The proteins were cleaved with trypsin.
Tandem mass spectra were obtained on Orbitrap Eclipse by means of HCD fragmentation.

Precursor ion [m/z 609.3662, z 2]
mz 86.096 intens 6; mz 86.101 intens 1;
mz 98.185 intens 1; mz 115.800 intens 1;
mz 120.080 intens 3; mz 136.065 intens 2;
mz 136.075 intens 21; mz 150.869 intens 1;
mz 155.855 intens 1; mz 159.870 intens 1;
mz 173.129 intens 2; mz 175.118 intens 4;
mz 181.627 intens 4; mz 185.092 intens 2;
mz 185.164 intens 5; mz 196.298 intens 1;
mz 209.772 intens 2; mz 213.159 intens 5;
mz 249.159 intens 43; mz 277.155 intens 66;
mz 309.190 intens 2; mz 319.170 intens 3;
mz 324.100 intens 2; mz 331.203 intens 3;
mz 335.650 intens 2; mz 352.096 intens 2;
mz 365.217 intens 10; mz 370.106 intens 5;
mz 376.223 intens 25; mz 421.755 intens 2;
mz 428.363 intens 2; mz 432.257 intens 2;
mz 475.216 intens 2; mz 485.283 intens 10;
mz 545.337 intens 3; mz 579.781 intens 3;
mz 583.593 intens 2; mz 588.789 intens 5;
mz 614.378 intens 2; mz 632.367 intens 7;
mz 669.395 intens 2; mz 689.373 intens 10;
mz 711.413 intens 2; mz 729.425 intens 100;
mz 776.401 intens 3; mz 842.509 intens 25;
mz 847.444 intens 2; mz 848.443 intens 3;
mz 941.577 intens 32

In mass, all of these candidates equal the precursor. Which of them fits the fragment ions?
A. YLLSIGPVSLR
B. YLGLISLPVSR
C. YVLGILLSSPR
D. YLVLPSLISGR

D - YLVLPSLISGR. A count of matched b and y ions gives 3 for A, 3 for B, 4 for C and 12 for D.

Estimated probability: 0.99
Peak identities:
* 175.118 = y1
* 319.170 = y3
* 432.257 = y4
* 545.337 = y5
* 632.367 = y6
* 729.425 = y7
* 365.217 = y7²⁺
* 842.509 = y8
* 421.755 = y8²⁺
* 941.577 = y9
* 277.155 = b2
* 376.223 = b3
* 711.413 = y7-H2O
* 249.159 = a2
* 185.092 = PS internal
* 185.164 = LV-CO internal
* 213.159 = LV internal
* 86.096 = immonium L/I
* 136.075 = immonium Y